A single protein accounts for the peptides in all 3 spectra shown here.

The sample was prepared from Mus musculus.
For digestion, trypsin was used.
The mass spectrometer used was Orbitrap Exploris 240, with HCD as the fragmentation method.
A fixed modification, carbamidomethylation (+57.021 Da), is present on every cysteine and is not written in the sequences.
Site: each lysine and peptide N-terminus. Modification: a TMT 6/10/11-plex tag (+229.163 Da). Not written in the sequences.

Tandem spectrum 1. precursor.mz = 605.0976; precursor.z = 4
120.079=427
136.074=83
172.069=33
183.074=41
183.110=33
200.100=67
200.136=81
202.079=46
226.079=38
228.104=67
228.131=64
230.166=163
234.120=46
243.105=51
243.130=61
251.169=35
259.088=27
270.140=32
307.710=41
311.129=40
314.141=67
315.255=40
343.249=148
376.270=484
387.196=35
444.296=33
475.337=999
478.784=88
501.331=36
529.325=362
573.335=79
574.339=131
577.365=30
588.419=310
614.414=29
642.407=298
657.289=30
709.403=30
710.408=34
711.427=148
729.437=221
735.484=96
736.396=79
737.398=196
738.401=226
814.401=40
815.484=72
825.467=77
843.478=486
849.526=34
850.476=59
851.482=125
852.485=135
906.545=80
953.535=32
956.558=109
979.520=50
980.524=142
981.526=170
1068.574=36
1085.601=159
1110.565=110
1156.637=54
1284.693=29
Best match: LWISNLEAQNLGNFIVK (0.99)
Annotation: 120.079: Imm-F, 172.069: internal GN, 200.100: internal AQ, 200.136: internal NL-CO, 202.079: internal SN, 228.131: internal NL, 230.166: intact tag, 243.105: internal QN, 243.130: internal LE, 314.141: internal AQN, 315.255: a1, 343.249: b1, 376.270: y1, 387.196: internal WIS, 475.337: y2, 501.331: a2, 529.325: b2, 588.419: y3, 614.414: a3, 642.407: b3, 711.427: b4-H2O, 729.437: b4, 735.484: y4, 815.484: a5, 825.467: b5-H2O, 843.478: b5, 849.526: y5, 906.545: y6, 956.558: b6, 1068.574: b7-NH3, 1085.601: b7, 1156.637: b8, 1284.693: b9

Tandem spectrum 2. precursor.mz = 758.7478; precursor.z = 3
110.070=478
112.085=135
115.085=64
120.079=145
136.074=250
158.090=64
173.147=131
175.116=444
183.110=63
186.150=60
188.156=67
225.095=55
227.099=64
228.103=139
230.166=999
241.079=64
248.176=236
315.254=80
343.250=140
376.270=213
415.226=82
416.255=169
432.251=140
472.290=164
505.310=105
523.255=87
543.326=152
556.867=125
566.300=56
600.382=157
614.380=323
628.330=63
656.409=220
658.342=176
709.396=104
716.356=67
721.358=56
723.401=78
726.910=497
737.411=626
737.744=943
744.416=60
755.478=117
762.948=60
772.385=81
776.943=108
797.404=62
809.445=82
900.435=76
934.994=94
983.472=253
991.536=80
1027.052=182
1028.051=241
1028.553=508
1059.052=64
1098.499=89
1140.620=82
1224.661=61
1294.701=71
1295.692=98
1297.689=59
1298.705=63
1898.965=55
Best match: IEALVKDM[Oxidation]QNPETGVR (0.99)
Annotation: 112.085: Imm-R-NH3, 158.090: y1-NH3, 175.116: y1, 230.166: intact tag, 315.254: a1, 343.250: b1, 415.226: y4-NH3, 432.251: y4, 472.290: b2, 543.326: b3, 556.867: b6^2, 614.380: b7^2, 656.409: b4, 658.342: y6, 737.411: p-CH4SO^3, 737.744: p-CH4SO^3 isotope, 755.478: b5, 772.385: y7, 900.435: y8, 983.472: y9-CH4SO, 1098.499: y10-CH4SO

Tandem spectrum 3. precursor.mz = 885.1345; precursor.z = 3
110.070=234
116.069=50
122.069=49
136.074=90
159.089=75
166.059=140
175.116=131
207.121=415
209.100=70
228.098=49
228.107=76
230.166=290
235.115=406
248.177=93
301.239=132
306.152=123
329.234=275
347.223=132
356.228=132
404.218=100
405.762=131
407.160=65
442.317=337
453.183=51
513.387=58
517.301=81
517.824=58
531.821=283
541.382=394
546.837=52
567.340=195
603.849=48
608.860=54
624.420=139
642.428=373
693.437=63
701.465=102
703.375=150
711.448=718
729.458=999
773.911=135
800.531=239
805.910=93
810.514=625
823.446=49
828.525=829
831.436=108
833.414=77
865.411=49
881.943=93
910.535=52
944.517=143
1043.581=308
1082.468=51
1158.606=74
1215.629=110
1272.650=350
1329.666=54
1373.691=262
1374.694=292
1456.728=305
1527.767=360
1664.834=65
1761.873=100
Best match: VLVTSVPHAM[Oxidation]TGGDVLQWITQR (0.99)
Annotation: 110.070: Imm-H, 159.089: Imm-W, 175.116: y1, 207.121: internal PH-CO, 209.100: internal HA, 230.166: intact tag, 235.115: internal PH, 301.239: a1, 306.152: internal PHA, 329.234: b1, 404.218: y3, 442.317: b2, 453.183: internal PHAM[Oxidation], 513.387: a3, 517.301: y4, 531.821: b8^2, 541.382: b3, 567.340: b9^2, 624.420: b4-H2O, 642.428: b4, 701.465: a5, 703.375: y5, 711.448: b5-H2O, 729.458: b5, 800.531: a6, 805.910: b14^2, 810.514: b6-H2O, 828.525: b6, 831.436: y6, 944.517: y7, 1043.581: y8, 1158.606: y9, 1215.629: y10, 1272.650: y11, 1373.691: y12, 1374.694: y12 isotope, 1456.728: y13-CH4SO, 1527.767: y14-CH4SO, 1664.834: y15-CH4SO, 1761.873: y16-CH4SO

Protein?
Regulator of G-protein signaling 9 (Rgs9, O54828).

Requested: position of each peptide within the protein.
IEALVKDMQNPETGVR (20-35), VLVTSVPHAMTGGDVLQWITQR (41-62), LWISNLEAQNLGNFIVK (63-79).

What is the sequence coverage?
They account for 55 of the protein's 675 residues (8%).